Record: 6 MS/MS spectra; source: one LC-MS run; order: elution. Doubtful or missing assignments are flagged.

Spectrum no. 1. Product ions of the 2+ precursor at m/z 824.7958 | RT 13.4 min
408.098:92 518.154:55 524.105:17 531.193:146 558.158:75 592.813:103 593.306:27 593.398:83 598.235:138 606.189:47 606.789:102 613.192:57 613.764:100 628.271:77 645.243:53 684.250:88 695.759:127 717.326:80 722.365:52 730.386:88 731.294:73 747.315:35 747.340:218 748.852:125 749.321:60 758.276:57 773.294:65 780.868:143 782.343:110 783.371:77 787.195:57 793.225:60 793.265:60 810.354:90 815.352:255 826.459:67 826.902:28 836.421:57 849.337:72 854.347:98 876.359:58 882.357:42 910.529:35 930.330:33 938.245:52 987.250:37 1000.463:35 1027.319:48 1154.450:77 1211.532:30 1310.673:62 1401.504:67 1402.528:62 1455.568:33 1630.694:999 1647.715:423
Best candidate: SC(cam)C(cam)SDYETAC(cam)HMK
Probability correct: 90%
Monoisotopic mass: 1647.5786 Da | Error: -0.9 ppm | Residues whose order the peaks leave open: S1-C2, D5-Y6, T8-K13
Fragment assignments: 408.098 [b3], 747.315 [y6], 876.359 [y7], 1154.450 [y9], 1401.504 [y11]

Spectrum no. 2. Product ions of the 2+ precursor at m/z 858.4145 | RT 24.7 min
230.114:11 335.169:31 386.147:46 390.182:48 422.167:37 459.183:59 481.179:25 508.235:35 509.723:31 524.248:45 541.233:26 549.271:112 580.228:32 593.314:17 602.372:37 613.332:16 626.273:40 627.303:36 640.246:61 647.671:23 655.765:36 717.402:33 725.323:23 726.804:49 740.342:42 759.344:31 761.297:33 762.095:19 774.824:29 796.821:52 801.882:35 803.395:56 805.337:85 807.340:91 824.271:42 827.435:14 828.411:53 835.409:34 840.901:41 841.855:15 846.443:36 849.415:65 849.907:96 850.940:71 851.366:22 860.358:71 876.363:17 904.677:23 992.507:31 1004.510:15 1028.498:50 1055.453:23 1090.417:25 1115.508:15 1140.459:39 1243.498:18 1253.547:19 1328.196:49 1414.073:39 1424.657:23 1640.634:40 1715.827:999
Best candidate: KYDTTDFQDEAVKR
Probability correct: 90%
Monoisotopic mass: 1714.8162 Da | Error: -1.0 ppm | Residues whose order the peaks leave open: K1-Y2, D3-T4, T5-D6, F7-E10, A11-R14
Fragment assignments: 508.235 [b4], 827.435 [y7-H2O], 828.411 [y7-NH3], 849.415 [precursor-H2O 2+], 849.907 [precursor-NH3 2+], 992.507 [y8], 1243.498 [b10], 1424.657 [y12]

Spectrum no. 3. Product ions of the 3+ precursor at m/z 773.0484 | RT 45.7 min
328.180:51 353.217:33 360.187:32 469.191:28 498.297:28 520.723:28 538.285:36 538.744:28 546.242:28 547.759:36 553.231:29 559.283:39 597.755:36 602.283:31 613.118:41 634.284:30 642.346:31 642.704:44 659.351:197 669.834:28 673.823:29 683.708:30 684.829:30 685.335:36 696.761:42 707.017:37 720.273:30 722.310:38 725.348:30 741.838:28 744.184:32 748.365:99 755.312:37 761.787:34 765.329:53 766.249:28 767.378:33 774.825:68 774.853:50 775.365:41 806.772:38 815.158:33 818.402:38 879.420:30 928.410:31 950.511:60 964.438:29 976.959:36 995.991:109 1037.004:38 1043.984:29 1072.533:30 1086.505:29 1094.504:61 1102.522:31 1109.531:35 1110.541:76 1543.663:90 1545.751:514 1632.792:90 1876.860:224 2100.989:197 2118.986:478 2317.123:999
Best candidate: VVELDEHGTNIC(cam)YKPNMVAK
Probability correct: 99%
Monoisotopic mass: 2316.1242 Da | Error: -0.4 ppm | Residues whose order the peaks leave open: E3-L4, D5-E6, T9-N10, Y13-K14, P15-K20
Fragment assignments: 538.285 [b5-H2O], 538.744 [b10-H2O 2+], 547.759 [b10 2+], 659.351 [y6], 685.335 [b6], 748.365 [y13 2+], 767.378 [precursor-NH3 3+], 879.420 [b8], 950.511 [y8], 1094.504 [b10], 1109.531 [y19 2+], 1110.541 [y9], 1632.792 [y14], 1876.860 [y16], 2100.989 [y18-H2O], 2118.986 [y18], 2317.123 [precursor]

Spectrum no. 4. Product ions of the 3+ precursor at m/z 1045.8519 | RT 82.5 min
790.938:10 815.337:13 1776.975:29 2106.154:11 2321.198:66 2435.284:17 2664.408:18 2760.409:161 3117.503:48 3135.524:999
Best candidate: SC(cam)QPNDIGC(cam)VLDPVHSVSHTVISLPTFR
Probability correct: 60%
Lower-ranked matches: none of these [40%]
Fragment assignments: 790.938 [y14 2+], 815.337 [b7], 1776.975 [y16], 2321.198 [y21], 2760.409 [y25], 3135.524 [precursor]

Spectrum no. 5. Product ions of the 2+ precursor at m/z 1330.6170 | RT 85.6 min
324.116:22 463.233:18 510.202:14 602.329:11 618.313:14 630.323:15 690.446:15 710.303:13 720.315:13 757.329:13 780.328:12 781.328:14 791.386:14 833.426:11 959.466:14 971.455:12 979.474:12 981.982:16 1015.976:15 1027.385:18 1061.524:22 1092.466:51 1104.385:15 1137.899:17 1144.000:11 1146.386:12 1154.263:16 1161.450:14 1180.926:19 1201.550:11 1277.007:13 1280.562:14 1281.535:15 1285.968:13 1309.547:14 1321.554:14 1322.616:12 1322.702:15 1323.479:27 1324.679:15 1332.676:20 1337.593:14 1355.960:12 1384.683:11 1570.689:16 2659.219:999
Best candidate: YVLGEQTWIEYWPSQQEC(cam)TSR
Probability correct: 30%
Lower-ranked matches: YVIGEQTWIEYWPSQQEC(cam)TSR [30%]; none of these [40%]
Leucine and isoleucine cannot be told apart here.
Fragment assignments, taking the likeliest candidate: 780.328 [y6], 791.386 [b7], 959.466 [b8-H2O], 1092.466 [y9], 1570.689 [y12]

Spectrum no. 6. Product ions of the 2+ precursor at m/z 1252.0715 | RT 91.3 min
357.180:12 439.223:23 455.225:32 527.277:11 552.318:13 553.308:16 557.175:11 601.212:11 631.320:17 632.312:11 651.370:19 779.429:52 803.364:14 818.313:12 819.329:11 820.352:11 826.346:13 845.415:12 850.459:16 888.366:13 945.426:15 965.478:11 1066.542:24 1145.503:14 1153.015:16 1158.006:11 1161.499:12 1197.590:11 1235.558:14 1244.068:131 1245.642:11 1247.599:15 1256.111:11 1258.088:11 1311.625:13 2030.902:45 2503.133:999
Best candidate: SLNSAWC(cam)NLFDETDAQVLEYK
Probability correct: 90%
Monoisotopic mass: 2502.1373 Da | Error: -3.5 ppm | Residues whose order the peaks leave open: S1-A5, W6-C7, N8-E12, V17-L18, E19-K21
Fragment assignments: 439.223 [y3], 455.225 [b5-H2O], 651.370 [y5], 779.429 [y6], 819.329 [b7], 850.459 [y7], 965.478 [y8], 1066.542 [y9], 2030.902 [y16], 2503.133 [precursor]

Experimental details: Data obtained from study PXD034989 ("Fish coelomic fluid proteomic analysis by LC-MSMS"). Digested with trypsin. Measurements were performed with timsTOF Pro as the instrument.